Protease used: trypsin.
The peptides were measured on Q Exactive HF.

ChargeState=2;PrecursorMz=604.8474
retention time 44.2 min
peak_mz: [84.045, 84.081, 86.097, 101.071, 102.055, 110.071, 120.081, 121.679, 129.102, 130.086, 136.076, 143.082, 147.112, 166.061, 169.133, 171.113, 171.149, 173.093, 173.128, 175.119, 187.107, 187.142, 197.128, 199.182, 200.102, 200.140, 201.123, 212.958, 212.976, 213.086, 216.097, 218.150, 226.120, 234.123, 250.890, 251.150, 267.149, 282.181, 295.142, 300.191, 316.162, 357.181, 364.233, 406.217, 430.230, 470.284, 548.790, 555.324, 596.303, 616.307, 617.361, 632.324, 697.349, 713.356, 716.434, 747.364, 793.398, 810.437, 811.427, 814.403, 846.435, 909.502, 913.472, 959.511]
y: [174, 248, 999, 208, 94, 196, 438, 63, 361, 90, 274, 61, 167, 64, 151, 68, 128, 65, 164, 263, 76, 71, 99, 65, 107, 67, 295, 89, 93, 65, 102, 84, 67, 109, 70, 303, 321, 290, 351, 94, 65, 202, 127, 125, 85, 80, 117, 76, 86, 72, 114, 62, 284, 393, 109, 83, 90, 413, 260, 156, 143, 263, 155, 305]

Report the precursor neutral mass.
1207.680 Da; that is (m/z − 1.00728) times 2.

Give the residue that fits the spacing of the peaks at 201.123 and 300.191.
The two peaks differ by 99.068; this matches valine (V), residue mass 99.068.

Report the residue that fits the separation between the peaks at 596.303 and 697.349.
For a gap of 101.046, the match is threonine (T), with residue mass 101.048.

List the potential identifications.
#1 LSVVLTNTYAK | 99%

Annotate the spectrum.
imm. L/I 86.097, y7 810.437, y1-H2O 129.102, b2 201.123, b3-H2O 282.181, y6 697.349, imm. Y 136.076, y8 909.502, imm. K-NH3 84.081, y1 147.112, a2 173.128, b3 300.191, y1-NH3 130.086, y5 596.303, int(LTNT) 430.230, y2 218.150, y2-H2O 200.140